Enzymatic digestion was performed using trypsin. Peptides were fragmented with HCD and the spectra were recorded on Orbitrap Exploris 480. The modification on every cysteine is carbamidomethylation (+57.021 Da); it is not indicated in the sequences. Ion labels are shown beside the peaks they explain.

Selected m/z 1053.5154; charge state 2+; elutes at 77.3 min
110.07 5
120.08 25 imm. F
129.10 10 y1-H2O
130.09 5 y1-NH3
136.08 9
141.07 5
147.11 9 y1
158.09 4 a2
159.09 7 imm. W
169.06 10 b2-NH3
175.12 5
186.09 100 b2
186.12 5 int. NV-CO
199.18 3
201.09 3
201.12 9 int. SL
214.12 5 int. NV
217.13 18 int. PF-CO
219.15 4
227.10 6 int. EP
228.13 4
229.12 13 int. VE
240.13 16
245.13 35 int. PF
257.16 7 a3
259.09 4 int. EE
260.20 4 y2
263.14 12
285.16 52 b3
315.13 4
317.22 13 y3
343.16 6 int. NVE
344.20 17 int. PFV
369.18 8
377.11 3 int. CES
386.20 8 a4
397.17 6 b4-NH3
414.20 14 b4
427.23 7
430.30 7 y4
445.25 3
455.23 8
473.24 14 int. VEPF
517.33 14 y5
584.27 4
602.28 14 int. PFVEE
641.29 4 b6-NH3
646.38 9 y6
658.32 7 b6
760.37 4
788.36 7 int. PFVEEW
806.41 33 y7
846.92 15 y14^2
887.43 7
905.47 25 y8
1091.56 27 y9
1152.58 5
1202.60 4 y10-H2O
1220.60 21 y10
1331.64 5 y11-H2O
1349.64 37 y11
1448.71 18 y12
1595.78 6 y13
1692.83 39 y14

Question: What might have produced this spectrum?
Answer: ANVEPFVEEWVCESLGLK
Certainty: firm, 99%

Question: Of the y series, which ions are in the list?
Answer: y1, y2, y3, y4, y5, y6, y7, y8, y9, y10, y11, y12, y13 and y14.

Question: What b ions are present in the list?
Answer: b2, b3, b4 and b6.